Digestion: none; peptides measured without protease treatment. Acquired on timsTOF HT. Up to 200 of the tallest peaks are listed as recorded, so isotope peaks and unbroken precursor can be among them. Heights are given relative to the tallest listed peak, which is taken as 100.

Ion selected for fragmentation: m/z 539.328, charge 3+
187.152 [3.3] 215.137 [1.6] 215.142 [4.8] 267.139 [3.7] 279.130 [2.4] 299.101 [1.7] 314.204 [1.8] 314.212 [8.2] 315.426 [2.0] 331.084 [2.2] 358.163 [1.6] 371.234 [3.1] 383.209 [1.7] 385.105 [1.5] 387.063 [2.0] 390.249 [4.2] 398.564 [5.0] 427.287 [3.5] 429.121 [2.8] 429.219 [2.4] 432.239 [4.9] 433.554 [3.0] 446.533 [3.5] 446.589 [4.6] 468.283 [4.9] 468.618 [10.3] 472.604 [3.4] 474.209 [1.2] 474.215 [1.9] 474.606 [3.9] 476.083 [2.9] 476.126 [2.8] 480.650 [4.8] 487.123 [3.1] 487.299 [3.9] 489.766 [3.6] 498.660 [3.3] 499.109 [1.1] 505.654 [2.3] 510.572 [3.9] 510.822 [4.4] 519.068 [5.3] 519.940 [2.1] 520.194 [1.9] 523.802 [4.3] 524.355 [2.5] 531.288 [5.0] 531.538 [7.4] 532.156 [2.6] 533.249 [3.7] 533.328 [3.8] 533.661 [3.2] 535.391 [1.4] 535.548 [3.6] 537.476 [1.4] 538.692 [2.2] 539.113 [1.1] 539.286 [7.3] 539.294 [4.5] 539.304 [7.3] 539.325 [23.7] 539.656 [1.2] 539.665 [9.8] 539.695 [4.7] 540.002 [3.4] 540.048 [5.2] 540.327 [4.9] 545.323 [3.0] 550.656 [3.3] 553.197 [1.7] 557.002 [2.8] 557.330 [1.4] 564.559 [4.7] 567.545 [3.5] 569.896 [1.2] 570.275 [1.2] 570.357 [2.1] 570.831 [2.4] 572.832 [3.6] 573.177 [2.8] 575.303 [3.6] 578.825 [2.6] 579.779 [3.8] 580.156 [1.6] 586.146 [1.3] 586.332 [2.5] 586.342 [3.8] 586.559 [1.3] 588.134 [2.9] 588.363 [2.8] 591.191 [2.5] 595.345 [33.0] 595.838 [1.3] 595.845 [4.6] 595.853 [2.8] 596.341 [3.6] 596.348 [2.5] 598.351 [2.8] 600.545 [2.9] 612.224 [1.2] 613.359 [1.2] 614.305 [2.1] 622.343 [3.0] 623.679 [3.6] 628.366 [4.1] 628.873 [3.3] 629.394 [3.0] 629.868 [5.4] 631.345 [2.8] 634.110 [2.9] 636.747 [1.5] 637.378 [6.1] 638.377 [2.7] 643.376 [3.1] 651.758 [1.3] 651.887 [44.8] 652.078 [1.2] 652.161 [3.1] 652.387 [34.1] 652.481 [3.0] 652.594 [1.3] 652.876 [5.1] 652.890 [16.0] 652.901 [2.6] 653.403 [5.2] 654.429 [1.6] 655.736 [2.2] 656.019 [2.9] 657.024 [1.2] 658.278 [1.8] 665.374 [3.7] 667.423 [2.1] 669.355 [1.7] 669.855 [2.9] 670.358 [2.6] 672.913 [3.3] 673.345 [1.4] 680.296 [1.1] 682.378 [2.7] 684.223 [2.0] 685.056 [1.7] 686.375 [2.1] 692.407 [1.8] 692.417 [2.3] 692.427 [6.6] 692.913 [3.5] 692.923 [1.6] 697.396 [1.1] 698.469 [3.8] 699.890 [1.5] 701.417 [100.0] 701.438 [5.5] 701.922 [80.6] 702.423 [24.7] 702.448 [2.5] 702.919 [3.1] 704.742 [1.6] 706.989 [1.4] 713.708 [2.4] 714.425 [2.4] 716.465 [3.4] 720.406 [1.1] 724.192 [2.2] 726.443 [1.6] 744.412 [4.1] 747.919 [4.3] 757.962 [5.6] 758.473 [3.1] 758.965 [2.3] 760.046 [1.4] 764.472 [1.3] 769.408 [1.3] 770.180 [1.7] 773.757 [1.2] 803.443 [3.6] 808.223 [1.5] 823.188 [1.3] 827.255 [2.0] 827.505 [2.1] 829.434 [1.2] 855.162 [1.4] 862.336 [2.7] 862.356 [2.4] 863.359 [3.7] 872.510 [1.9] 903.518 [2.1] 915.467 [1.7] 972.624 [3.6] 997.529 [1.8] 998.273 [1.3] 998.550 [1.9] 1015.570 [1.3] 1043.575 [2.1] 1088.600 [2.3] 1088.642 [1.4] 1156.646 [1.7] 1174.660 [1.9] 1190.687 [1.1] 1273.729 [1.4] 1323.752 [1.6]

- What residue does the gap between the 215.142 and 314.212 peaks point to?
  Difference 99.070, in line with valine (V) (residue mass 99.068).

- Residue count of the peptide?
  Residues: 14.

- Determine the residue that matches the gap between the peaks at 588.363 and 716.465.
  The peaks are 128.102 apart, matching lysine (K) with residue mass 128.095.

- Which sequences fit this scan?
  TLVITDKEKAEKLK
How sure: firm, 99%

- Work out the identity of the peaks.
  - 588.363: y5
- 716.465: y6
- 487.299: y8 2+
- 1088.642: y9
- 595.345: y10 2+
- 651.887: y11 2+
- 701.417: y12 2+
- 757.962: y13 2+
- 215.142: b2
- 314.212: b3
- 427.287: b4
- 643.376: b6
- 570.357: y5-H2O
- 698.469: y6-H2O
- 827.505: y7-H2O
- 586.342: y10-H2O 2+
- 692.417: y12-H2O 2+
- 692.913: y12-NH3 2+
- 533.328: precursor-H2O 3+
- 539.325: precursor 3+
- 533.661: precursor-H2O 3+ isotope
- 539.656: precursor 3+ isotope
- 595.845: y10 2+ isotope
- 596.348: y10 2+ 2nd isotope
- 652.387: y11 2+ isotope
- 692.923: y12-H2O 2+ isotope
- 701.922: y12 2+ isotope
- 702.423: y12 2+ 2nd isotope
- 702.919: y12 2+ 3rd isotope

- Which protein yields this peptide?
  Large ribosomal subunit protein eL38 (Rpl38, Q9JJI8), residues 44 to 57.

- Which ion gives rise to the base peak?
  What appears at m/z 701.417 is y12 2+, namely the last 12 residues (VITDKEKAEKLK), charge 2+.

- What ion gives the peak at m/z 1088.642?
  mz=1088.642; ion=y9; description=the last 9 residues (DKEKAEKLK), charge 1+